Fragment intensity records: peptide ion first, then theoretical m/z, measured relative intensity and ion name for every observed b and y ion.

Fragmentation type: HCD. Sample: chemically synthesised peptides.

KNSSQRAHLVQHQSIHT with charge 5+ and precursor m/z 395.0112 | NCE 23
pico 120.066 intens. 29 = y1
pico 257.124 intens. 19 = y2
pico 284.144 intens. 33 = y7(3+)
pico 293.153 intens. 19 = y5(2+)
pico 303.827 intens. 10 = b8(3+)
pico 354.861 intens. 19 = y9(3+)
pico 361.683 intens. 5 = y6(2+)
pico 425.712 intens. 14 = y7(2+)
pico 455.236 intens. 67 = b8(2+)
pico 457.241 intens. 100 = y4
pico 462.916 intens. 24 = b12(3+)
pico 475.246 intens. 29 = y8(2+)
pico 511.778 intens. 14 = b9(2+)
pico 531.788 intens. 10 = y9(2+)
pico 534.613 intens. 19 = b14(3+)
pico 547.957 intens. 10 = y14(3+)
pico 561.312 intens. 14 = b10(2+)
pico 572.308 intens. 10 = b15(3+)
pico 576.968 intens. 10 = y15(3+)
pico 585.299 intens. 14 = y5
pico 625.342 intens. 38 = b11(2+)

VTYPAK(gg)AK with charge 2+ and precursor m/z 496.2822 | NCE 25
pico 147.113 intens. 2 = y1
pico 201.123 intens. 24 = b2
pico 218.150 intens. 2 = y2
pico 314.692 intens. 18 = y5(2+)
pico 364.187 intens. 2 = b3
pico 396.224 intens. 59 = y6(2+)
pico 446.748 intens. 3 = y7(2+)
pico 460.288 intens. 2 = y3
pico 531.325 intens. 7 = y4
pico 628.378 intens. 100 = y5
pico 791.441 intens. 50 = y6
pico 892.489 intens. 14 = y7

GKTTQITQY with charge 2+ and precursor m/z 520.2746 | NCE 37
pico 182.081 intens. 100 = y1
pico 186.124 intens. 42 = b2
pico 258.642 intens. 4 = b5(2+)
pico 287.171 intens. 17 = b3
pico 310.140 intens. 14 = y2
pico 365.708 intens. 6 = b7(2+)
pico 388.219 intens. 13 = b4
pico 411.187 intens. 8 = y3
pico 516.278 intens. 53 = b5
pico 629.362 intens. 30 = b6
pico 730.409 intens. 10 = b7
pico 858.468 intens. 5 = b8

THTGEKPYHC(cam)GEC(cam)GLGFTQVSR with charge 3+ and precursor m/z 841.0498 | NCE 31
pico 175.119 intens. 11 = y1
pico 239.114 intens. 100 = b2
pico 262.151 intens. 9 = y2
pico 340.162 intens. 14 = b3
pico 361.219 intens. 3 = y3
pico 489.278 intens. 4 = y4
pico 526.226 intens. 5 = b5
pico 590.326 intens. 8 = y5
pico 654.321 intens. 5 = b6
pico 699.299 intens. 6 = b12(2+)
pico 735.827 intens. 4 = y13(2+)
pico 737.394 intens. 11 = y6
pico 794.416 intens. 35 = y7
pico 804.356 intens. 14 = y14(2+)
pico 885.888 intens. 4 = y15(2+)
pico 907.500 intens. 7 = y8
pico 914.437 intens. 5 = b8
pico 934.414 intens. 30 = y16(2+)
pico 964.521 intens. 17 = y9
pico 998.462 intens. 11 = y17(2+)
pico 1051.496 intens. 5 = b9
pico 1091.494 intens. 24 = y19(2+)
pico 1124.552 intens. 24 = y10
pico 1142.018 intens. 47 = y20(2+)
pico 1253.594 intens. 5 = y11
pico 1310.616 intens. 23 = y12
pico 1470.646 intens. 17 = y13
pico 1607.705 intens. 4 = y14
pico 1867.821 intens. 5 = y16

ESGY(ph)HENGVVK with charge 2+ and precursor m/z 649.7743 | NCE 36
pico 147.113 intens. 100 = y1
pico 217.082 intens. 4 = b2
pico 246.181 intens. 79 = y2
pico 274.103 intens. 4 = b3
pico 345.250 intens. 5 = y3
pico 391.711 intens. 13 = y7(2+)
pico 402.271 intens. 15 = y4
pico 477.653 intens. 7 = b8(2+)
pico 516.314 intens. 15 = y5
pico 517.133 intens. 3 = b4
pico 541.737 intens. 23 = y9(2+)
pico 585.253 intens. 26 = y10(2+)
pico 645.357 intens. 21 = y6
pico 654.192 intens. 14 = b5
pico 782.416 intens. 24 = y7
pico 783.234 intens. 10 = b6
pico 897.277 intens. 5 = b7
pico 954.299 intens. 21 = b8
pico 1053.367 intens. 21 = b9
pico 1082.467 intens. 7 = y9
pico 1152.436 intens. 4 = b10

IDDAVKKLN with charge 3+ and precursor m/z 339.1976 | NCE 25
pico 133.061 intens. 9 = y1
pico 229.118 intens. 2 = b2
pico 301.205 intens. 1 = y5(2+)
pico 336.724 intens. 15 = y6(2+)
pico 344.145 intens. 1 = b3
pico 374.240 intens. 5 = y3
pico 385.724 intens. 6 = b7(2+)
pico 394.237 intens. 13 = y7(2+)
pico 451.751 intens. 100 = y8(2+)
pico 502.335 intens. 15 = y4
pico 601.403 intens. 8 = y5
pico 642.346 intens. 1 = b6
pico 672.440 intens. 5 = y6
pico 770.441 intens. 5 = b7

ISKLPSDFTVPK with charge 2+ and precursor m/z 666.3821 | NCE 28
pico 147.113 intens. 2 = y1
pico 201.123 intens. 3 = b2
pico 244.166 intens. 28 = y2
pico 329.218 intens. 22 = b3
pico 343.234 intens. 2 = y3
pico 442.302 intens. 45 = b4
pico 444.282 intens. 1 = y4
pico 445.735 intens. 3 = y8(2+)
pico 502.277 intens. 2 = y9(2+)
pico 539.355 intens. 1 = b5
pico 566.324 intens. 16 = y10(2+)
pico 591.350 intens. 4 = y5
pico 609.840 intens. 14 = y11(2+)
pico 741.414 intens. 2 = b7
pico 793.409 intens. 3 = y7
pico 888.483 intens. 3 = b8
pico 890.462 intens. 100 = y8
pico 989.530 intens. 1 = b9
pico 1003.546 intens. 21 = y9
pico 1088.599 intens. 10 = b10
pico 1131.641 intens. 3 = y10
pico 1218.673 intens. 2 = y11

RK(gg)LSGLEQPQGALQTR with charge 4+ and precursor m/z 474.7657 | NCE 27
pico 175.119 intens. 4 = y1
pico 202.616 intens. 1 = y3(2+)
pico 256.669 intens. 2 = b3(2+)
pico 259.158 intens. 7 = y4(2+)
pico 276.167 intens. 12 = y2
pico 294.677 intens. 1 = y5(2+)
pico 300.185 intens. 2 = b4(2+)
pico 323.188 intens. 1 = y6(2+)
pico 328.696 intens. 2 = b5(2+)
pico 342.861 intens. 2 = b8(3+)
pico 375.212 intens. 2 = b9(3+)
pico 385.238 intens. 10 = b6(2+)
pico 399.246 intens. 2 = b2
pico 404.225 intens. 46 = y3
pico 417.898 intens. 3 = b10(3+)
pico 435.743 intens. 32 = y8(2+)
pico 436.905 intens. 6 = b11(3+)
pico 449.759 intens. 28 = b7(2+)
pico 512.330 intens. 7 = b3
pico 513.788 intens. 54 = b8(2+)
pico 517.309 intens. 48 = y4
pico 562.315 intens. 12 = b9(2+)
pico 588.346 intens. 15 = y5
pico 599.362 intens. 6 = b4
pico 626.344 intens. 4 = b10(2+)
pico 645.368 intens. 100 = y6
pico 654.855 intens. 18 = b11(2+)
pico 656.384 intens. 6 = b5
pico 690.373 intens. 9 = b12(2+)
pico 769.468 intens. 14 = b6
pico 773.426 intens. 7 = y7
pico 870.479 intens. 10 = y8
pico 898.510 intens. 14 = b7
pico 1026.569 intens. 15 = b8

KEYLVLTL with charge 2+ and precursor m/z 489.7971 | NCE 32
pico 132.102 intens. 64 = y1
pico 233.150 intens. 100 = y2
pico 258.145 intens. 15 = b2
pico 346.234 intens. 4 = y3
pico 421.208 intens. 10 = b3
pico 424.250 intens. 3 = b7(2+)
pico 534.292 intens. 31 = b4
pico 633.361 intens. 85 = b5
pico 746.445 intens. 44 = b6
pico 847.492 intens. 10 = b7

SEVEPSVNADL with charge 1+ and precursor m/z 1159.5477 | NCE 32
pico 132.102 intens. 4 = y1
pico 217.082 intens. 58 = b2
pico 247.129 intens. 10 = y2
pico 316.150 intens. 48 = b3
pico 432.209 intens. 12 = y4
pico 445.193 intens. 35 = b4
pico 629.278 intens. 8 = b6
pico 715.362 intens. 100 = y7
pico 728.346 intens. 7 = b7
pico 1028.453 intens. 6 = b10